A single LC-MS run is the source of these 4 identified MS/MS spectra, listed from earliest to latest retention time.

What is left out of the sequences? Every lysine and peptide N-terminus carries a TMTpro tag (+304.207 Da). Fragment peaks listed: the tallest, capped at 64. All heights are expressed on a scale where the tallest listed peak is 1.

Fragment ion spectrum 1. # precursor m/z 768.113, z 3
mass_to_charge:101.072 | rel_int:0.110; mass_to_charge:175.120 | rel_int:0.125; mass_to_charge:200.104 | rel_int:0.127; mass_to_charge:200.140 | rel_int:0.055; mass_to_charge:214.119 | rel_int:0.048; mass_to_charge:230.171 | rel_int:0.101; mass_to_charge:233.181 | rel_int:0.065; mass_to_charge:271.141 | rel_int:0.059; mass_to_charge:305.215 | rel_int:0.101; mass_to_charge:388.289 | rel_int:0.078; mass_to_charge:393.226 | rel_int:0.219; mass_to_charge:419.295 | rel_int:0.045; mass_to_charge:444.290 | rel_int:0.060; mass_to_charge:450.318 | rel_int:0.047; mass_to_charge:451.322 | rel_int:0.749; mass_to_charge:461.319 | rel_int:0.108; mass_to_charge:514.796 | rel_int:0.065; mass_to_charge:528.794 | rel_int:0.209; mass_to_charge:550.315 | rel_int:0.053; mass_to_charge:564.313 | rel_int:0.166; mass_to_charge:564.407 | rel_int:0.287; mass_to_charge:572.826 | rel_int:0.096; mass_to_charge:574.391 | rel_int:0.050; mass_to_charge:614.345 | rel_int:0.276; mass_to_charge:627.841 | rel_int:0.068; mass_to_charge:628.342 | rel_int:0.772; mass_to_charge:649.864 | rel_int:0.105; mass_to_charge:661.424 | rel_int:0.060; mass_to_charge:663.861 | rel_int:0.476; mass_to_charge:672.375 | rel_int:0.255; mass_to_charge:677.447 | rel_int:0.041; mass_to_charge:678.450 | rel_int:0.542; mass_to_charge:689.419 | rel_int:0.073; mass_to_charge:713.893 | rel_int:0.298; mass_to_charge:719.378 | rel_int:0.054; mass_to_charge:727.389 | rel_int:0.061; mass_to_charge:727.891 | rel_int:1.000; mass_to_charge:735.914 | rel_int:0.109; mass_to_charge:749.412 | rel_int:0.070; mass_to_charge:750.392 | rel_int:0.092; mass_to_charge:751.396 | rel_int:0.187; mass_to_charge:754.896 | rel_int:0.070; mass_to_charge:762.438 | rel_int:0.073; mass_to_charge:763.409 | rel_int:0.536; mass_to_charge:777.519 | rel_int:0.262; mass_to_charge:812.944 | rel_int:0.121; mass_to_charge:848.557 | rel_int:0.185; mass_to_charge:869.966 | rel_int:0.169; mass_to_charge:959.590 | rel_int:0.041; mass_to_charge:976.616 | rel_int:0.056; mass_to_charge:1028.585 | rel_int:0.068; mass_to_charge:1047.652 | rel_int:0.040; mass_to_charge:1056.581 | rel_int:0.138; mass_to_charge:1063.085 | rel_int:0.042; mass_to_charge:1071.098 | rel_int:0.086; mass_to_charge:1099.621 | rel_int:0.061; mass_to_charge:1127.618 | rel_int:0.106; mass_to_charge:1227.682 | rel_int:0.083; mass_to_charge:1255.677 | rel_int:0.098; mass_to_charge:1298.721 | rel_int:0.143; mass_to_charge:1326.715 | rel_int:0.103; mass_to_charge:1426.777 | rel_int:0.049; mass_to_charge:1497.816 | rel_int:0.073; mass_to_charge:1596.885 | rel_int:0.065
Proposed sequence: RPGGPTGEAQAQAVNIK
Chance of being right: 99%
Competing matches: nothing close
Calculated monoisotopic mass: 2301.3050 Da
Intensity explained: 71%
Protein: LLGL scribble cell polarity complex component 2 (Llgl2, Q3TJ91)
Protein's organism: Mus musculus
Fragment annotation: 101.07 is immonium Q; 200.10 is AQ internal; 214.12 is VN internal; 271.14 is AQA internal; 305.22 is cleaved tag; 451.32 is y1; 461.32 is b1; 528.79 is b8++; 564.31 is b9++; 564.41 is y2; 628.34 is b10++; 661.42 is y3-NH3; 663.86 is b11++; 678.45 is y3; 719.38 is b12-NH3++; 727.89 is b12++; 754.90 is b13-NH3++; 762.44 is parent-NH3+++; 763.41 is b13++; 777.52 is y4; 812.94 is b14++; 848.56 is y5; 869.97 is b15++; 959.59 is y6-NH3; 976.62 is y6; 1028.59 is a8; 1047.65 is y7; 1056.58 is b8; 1099.62 is a9; 1127.62 is b9; 1227.68 is a10; 1255.68 is b10; 1298.72 is a11; 1326.72 is b11

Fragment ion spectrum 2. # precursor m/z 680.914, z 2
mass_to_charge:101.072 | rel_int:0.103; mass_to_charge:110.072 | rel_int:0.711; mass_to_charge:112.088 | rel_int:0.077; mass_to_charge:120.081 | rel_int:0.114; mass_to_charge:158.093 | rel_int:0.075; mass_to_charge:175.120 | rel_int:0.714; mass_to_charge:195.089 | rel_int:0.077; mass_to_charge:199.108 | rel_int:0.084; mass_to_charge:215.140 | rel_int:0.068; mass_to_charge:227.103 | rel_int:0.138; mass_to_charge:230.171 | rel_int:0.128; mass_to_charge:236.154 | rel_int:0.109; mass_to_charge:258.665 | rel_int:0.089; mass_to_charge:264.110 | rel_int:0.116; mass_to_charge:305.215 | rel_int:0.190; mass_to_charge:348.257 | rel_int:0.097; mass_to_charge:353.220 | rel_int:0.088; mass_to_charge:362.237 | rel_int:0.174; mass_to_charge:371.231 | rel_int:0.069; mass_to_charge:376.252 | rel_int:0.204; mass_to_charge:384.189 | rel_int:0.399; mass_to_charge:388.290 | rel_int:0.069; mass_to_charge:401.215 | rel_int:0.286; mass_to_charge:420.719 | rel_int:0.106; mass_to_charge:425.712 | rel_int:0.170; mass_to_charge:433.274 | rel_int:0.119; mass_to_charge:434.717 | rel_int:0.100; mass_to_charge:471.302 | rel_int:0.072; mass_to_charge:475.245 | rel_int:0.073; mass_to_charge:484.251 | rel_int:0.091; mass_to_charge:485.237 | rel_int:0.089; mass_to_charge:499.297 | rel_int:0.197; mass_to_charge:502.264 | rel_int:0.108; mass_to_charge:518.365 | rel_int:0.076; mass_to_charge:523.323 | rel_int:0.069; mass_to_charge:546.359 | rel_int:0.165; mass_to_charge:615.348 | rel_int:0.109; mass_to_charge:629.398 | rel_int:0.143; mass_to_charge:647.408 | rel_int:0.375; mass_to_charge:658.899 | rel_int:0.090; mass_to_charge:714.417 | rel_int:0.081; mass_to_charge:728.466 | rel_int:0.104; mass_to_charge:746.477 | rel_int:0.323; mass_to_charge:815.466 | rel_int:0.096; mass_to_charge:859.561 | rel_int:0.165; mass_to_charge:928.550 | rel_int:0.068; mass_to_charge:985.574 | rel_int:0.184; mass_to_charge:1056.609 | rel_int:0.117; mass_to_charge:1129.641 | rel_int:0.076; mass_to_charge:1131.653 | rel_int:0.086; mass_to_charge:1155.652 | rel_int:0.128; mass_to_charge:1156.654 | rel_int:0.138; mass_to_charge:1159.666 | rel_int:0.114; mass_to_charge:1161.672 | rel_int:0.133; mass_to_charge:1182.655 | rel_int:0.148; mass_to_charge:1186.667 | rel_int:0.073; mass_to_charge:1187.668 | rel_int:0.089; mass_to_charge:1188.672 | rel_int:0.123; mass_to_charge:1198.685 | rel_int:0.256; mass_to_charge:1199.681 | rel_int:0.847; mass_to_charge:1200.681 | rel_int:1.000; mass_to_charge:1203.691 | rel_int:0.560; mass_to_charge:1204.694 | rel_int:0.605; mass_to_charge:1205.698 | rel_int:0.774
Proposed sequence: AGLTVITPER
Chance of being right: 99%
Competing matches: nothing close
Calculated monoisotopic mass: 1359.8047 Da
Intensity explained: 35%
Protein: Arf-GAP with dual PH domain-containing protein 2 (Adap2, Q8R2V5)
Protein's organism: Mus musculus
Fragment annotation: 112.09 is immonium R-NH3; 158.09 is y1-NH3; 175.12 is y1; 305.22 is cleaved tag; 348.26 is a1; 371.23 is GLTV internal; 376.25 is b1; 384.19 is y3-NH3; 401.22 is y3; 433.27 is b2; 484.25 is y4-H2O; 485.24 is y4-NH3; 502.26 is y4; 518.37 is a3; 546.36 is b3; 615.35 is y5; 629.40 is b4-H2O; 647.41 is b4; 714.42 is y6; 728.47 is b5-H2O; 746.48 is b5; 815.47 is y7; 859.56 is b6; 928.55 is y8; 985.57 is y9

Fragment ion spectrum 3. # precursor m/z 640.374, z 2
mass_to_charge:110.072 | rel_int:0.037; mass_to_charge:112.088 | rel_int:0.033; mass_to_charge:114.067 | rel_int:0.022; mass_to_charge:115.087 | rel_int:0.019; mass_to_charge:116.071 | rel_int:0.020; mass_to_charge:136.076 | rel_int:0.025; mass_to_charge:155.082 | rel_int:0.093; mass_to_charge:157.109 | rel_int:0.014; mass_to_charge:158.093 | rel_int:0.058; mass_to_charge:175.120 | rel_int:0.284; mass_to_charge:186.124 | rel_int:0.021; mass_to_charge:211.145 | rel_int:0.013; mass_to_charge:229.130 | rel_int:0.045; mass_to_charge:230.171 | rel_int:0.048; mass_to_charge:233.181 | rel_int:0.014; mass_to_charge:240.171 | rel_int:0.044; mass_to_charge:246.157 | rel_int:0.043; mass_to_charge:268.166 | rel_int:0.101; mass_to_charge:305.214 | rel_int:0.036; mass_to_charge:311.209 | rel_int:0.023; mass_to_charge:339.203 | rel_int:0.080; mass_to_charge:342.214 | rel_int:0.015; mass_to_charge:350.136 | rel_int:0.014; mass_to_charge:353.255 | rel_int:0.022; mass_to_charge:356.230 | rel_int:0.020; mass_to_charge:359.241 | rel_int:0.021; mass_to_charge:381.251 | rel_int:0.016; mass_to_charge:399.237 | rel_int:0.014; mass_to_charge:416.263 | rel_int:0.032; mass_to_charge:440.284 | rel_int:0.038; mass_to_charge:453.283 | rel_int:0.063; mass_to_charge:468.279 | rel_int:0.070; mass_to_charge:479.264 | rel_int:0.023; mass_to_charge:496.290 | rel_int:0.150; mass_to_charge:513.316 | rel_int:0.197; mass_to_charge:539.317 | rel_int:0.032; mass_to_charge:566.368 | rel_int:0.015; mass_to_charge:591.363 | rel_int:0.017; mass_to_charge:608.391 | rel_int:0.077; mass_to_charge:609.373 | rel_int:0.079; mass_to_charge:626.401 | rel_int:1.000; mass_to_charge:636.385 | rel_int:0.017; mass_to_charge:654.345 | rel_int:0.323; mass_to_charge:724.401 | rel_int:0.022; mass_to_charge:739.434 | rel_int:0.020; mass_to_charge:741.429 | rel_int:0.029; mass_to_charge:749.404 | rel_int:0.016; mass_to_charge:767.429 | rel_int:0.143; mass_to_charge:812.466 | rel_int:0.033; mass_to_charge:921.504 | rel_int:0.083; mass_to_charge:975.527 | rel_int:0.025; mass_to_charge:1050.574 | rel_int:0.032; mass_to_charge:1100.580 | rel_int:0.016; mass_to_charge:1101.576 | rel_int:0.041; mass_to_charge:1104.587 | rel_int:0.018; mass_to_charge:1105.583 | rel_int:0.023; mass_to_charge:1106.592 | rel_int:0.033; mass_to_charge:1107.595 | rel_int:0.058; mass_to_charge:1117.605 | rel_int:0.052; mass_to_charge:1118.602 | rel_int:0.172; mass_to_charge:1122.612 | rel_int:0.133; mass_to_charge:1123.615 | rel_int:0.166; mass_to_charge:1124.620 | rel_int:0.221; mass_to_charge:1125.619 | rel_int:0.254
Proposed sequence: YADLPGIAR
Chance of being right: 99%
Competing matches: nothing close
Calculated monoisotopic mass: 1278.7257 Da
Intensity explained: 64%
Protein: Dynactin subunit 2 (Dctn2, Q99KJ8)
Protein's organism: Mus musculus
Fragment annotation: 112.09 is immonium R-NH3; 136.08 is immonium Y; 155.08 is PG internal; 157.11 is y1-H2O; 158.09 is y1-NH3; 175.12 is y1; 211.15 is LP internal; 229.13 is y2-NH3; 246.16 is y2; 268.17 is LPG internal; 305.21 is cleaved tag; 339.20 is PGIA internal; 342.21 is y3-NH3; 359.24 is y3; 381.25 is LPGI internal; 399.24 is y4-NH3; 416.26 is y4; 440.28 is a1; 468.28 is b1; 496.29 is y5-NH3; 513.32 is y5; 539.32 is b2; 609.37 is y6-NH3; 626.40 is y6; 654.35 is b3; 724.40 is y7-NH3; 739.43 is a4; 741.43 is y7; 767.43 is b4; 812.47 is y8; 921.50 is b6

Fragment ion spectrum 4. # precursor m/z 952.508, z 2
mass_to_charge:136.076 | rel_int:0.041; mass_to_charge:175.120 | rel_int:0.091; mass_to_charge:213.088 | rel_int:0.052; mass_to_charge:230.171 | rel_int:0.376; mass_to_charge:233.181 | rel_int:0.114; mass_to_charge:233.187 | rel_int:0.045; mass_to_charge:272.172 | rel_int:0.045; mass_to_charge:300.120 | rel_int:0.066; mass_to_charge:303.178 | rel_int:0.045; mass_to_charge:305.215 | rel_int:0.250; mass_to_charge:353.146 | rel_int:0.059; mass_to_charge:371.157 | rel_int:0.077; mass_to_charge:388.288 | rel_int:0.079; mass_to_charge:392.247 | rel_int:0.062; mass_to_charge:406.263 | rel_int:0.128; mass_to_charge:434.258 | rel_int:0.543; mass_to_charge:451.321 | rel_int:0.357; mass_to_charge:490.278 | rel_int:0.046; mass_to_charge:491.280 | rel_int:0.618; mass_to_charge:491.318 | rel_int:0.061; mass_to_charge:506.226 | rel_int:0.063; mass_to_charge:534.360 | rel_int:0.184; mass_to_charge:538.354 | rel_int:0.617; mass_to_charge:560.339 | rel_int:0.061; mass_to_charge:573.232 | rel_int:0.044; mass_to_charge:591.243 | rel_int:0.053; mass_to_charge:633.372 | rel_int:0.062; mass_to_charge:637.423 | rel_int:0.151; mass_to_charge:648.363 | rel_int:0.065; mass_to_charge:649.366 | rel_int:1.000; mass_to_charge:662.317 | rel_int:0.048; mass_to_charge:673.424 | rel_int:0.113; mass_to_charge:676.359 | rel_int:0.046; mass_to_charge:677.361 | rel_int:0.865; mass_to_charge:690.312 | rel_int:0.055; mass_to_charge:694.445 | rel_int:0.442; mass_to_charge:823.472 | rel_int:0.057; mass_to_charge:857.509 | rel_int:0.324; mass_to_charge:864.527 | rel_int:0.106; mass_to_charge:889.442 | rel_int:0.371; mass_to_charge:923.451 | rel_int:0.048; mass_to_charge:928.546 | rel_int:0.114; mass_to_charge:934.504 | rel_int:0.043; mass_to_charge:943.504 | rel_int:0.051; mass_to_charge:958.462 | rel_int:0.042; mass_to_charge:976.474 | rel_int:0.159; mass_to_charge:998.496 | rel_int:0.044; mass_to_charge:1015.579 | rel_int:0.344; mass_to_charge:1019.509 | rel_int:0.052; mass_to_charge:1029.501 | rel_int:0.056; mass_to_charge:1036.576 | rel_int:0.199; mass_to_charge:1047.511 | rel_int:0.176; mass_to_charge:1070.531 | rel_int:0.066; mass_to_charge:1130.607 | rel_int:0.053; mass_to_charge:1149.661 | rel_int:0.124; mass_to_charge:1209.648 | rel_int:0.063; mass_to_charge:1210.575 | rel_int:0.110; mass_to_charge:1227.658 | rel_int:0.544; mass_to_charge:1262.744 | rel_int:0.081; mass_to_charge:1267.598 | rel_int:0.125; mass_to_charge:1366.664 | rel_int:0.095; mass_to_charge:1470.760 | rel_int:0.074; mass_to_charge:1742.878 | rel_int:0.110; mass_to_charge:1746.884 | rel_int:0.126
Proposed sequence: EGWPDSAYGVSK
Chance of being right: 99%
Competing matches: nothing close
Calculated monoisotopic mass: 1902.9973 Da
Intensity explained: 74%
Protein: Carbonyl reductase [NADPH] 3 (Cbr3, Q8K354)
Protein's organism: Mus musculus
Fragment annotation: 136.08 is immonium Y; 213.09 is PD internal; 300.12 is PDS internal; 305.22 is cleaved tag; 371.16 is PDSA internal; 406.26 is a1; 434.26 is b1; 451.32 is y1; 491.28 is b2; 538.35 is y2; 591.24 is PDSAYG internal; 637.42 is y3; 649.37 is a3; 677.36 is b3; 694.45 is y4; 857.51 is y5; 889.44 is b5; 928.55 is y6; 943.50 is parent-H2O++; 958.46 is b6-H2O; 976.47 is b6; 1015.58 is y7; 1019.51 is a7; 1029.50 is b7-H2O; 1047.51 is b7; 1130.61 is y8; 1209.65 is y9-H2O; 1210.58 is b8; 1227.66 is y9; 1267.60 is b9; 1366.66 is b10; 1470.76 is y11

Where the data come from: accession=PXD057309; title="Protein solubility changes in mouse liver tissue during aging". The origin of the sample is Mus musculus. Sample details: run type: fraction series; material: liver; fraction: 40. Proteins were digested with trypsin. Spectra from Orbitrap Exploris 480, fragmentation method HCD.